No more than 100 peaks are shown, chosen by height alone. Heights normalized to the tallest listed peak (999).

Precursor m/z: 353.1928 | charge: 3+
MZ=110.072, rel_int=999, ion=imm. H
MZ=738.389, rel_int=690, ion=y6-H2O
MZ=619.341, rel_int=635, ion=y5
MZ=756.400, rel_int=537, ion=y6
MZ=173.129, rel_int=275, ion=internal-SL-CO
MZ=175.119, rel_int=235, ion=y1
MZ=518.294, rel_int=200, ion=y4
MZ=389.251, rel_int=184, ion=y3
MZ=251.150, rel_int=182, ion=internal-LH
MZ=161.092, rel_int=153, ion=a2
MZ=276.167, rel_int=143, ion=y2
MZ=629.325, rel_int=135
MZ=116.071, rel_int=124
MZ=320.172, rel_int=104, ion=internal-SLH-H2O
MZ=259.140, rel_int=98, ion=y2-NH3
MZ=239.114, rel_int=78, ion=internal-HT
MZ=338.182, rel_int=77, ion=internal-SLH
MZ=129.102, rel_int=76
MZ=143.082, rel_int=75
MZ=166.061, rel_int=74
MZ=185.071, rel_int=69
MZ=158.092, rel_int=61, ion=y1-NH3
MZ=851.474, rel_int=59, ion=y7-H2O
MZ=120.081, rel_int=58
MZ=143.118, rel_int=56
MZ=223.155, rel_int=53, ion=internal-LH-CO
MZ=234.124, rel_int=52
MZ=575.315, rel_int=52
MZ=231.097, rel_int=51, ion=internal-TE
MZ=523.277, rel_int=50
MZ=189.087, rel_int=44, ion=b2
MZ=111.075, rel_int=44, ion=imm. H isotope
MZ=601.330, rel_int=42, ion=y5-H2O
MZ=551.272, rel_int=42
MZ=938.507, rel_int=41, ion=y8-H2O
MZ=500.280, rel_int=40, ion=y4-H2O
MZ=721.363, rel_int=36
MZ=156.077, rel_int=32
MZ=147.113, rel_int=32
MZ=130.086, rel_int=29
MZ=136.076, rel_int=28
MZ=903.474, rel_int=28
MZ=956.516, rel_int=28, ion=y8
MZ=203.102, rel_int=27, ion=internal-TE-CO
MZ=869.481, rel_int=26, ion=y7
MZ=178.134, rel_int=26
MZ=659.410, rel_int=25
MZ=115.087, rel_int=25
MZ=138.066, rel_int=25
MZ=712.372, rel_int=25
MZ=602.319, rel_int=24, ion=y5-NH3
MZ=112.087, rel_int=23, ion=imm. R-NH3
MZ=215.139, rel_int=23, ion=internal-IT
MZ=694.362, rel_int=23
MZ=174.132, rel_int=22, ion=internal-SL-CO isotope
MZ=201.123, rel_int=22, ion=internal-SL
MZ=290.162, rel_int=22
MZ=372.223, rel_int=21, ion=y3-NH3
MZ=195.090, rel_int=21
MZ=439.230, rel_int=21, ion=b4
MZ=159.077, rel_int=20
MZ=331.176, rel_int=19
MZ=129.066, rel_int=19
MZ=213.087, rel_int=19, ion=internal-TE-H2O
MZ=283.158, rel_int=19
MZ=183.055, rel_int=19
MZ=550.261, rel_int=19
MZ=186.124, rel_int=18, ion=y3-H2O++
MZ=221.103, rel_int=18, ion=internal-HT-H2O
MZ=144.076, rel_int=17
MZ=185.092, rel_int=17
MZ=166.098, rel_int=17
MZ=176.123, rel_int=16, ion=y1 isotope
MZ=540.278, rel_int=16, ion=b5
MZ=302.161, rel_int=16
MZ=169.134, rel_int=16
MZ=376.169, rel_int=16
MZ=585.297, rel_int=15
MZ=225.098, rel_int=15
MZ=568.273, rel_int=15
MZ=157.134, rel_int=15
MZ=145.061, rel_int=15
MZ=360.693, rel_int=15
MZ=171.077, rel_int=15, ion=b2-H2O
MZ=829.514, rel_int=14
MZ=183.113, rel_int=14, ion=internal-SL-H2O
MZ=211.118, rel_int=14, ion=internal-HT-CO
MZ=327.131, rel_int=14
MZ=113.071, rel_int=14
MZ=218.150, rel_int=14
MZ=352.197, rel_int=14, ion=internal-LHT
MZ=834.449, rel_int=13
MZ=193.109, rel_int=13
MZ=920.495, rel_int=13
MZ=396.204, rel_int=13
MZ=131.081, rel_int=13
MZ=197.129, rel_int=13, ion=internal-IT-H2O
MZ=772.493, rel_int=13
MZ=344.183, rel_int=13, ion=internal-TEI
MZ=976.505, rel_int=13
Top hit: TSLHTEITR
Confidence: confident, 99%
Also possible: none found
Mods: none
Chemical formula: C44H76N14O16
Explained intensity: 76%
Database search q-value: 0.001
Measured neutral mass: 1056.557 Da
Stretches of unproven order: none

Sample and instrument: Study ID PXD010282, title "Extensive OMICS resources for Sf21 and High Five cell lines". Species listed for the study: Spodoptera frugiperda and Trichoplusia ni. Conditions of this sample: strain: Sf21; material: cells; extract: tryptic peptides, high pH reversed-phase prefractionated; method: MaxQuant Andromeda peak list, HCD FTMS. Digestion: trypsin. The software merged each recognised isotope cluster into one peak at charge 1.